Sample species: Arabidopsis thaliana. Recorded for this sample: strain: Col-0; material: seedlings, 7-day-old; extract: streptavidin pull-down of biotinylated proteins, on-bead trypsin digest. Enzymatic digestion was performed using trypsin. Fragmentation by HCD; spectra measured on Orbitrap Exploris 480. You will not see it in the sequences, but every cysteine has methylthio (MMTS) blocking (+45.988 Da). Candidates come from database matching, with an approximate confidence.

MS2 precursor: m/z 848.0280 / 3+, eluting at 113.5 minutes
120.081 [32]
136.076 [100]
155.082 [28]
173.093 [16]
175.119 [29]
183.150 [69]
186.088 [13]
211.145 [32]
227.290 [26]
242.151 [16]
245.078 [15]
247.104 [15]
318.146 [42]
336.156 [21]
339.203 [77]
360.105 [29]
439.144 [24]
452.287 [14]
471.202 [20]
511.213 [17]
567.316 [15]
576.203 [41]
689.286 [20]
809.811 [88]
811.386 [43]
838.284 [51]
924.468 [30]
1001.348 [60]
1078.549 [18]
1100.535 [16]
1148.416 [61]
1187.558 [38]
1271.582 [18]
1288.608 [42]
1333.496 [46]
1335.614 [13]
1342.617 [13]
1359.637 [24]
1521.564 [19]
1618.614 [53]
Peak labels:
ion	m/z
y1 +R	175.12
y3 +CD	439.14
y4 +H	576.20
y5 +L	689.29
y6 +C	838.28
y7 +Y	1001.35
y8 +F	1148.42
y10 +GQ	1333.50
y12 +GM	1521.56
y13 +P	1618.61
y13^2+	809.81
b2 +PL	211.15
b3 +Q	339.20
b4 +L	452.29
b5 +D	567.32
b7 +ED	811.39
b8 +L	924.47
b10 +PG	1078.55
a2	183.15
internal PG	155.08
internal GQ	186.09
internal LQ	242.15
internal DE	245.08
internal DED	360.11
internal PGMGQ	471.20
immonium F	120.08
immonium Y	136.08
Peptide: PLQLDEDLPGMGQFYCLHCDR (0.99)
Modified residues: only the fixed ones
Elemental formula: C108H164N28O33S5
Monoisotopic mass: 2541.0619 Da
Share of listed intensity explained: 78%
Bond coverage: 16 of 20
Precursor neutral mass: 2541.062 Da
Residues whose order the peaks leave open: P1-L2, E6-D7, G12-Q13, C19-D20